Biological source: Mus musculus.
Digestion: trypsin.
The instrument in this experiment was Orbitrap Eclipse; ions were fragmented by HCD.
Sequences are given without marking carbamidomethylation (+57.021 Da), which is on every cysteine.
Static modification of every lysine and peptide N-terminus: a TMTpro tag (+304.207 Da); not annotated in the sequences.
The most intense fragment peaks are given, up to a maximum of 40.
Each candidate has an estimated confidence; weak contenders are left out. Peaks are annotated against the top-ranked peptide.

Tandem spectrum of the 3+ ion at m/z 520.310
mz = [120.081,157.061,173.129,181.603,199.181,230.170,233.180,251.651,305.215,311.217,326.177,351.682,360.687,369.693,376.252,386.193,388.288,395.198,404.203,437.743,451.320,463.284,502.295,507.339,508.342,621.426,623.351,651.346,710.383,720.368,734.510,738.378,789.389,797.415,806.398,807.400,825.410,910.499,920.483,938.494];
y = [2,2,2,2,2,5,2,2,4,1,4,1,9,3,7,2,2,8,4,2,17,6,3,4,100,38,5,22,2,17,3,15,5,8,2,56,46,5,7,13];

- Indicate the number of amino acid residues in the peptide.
  Length: 10 residues.

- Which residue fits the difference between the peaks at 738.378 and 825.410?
  The observed gap, 87.032, agrees with the residue mass of serine (S), 87.032.

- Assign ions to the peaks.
  - y1 +K, 451.320
- y2 +G, 508.342
- y3 +L, 621.426
- y3 2+, 311.217
- y4 +L, 734.510
- b1 +A, 376.252
- b2 +S, 463.284
- b4 +GM, 651.346
- b5 +S, 738.378
- b6 +S, 825.410
- b7 +L, 938.494
- b3-H2O, 502.295
- b5-H2O, 720.368
- b6-H2O, 807.400
- b7-H2O, 920.483
- a4, 623.351
- a5, 710.383
- a6, 797.415
- a7, 910.499
- tag ion, 305.215

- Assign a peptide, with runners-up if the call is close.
  ASGMSSLLGK
ID confidence: firm
Not ruled out: n/a

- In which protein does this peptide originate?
  Craniofacial development protein 1 (Cfdp1, O88271), residues 217 to 226.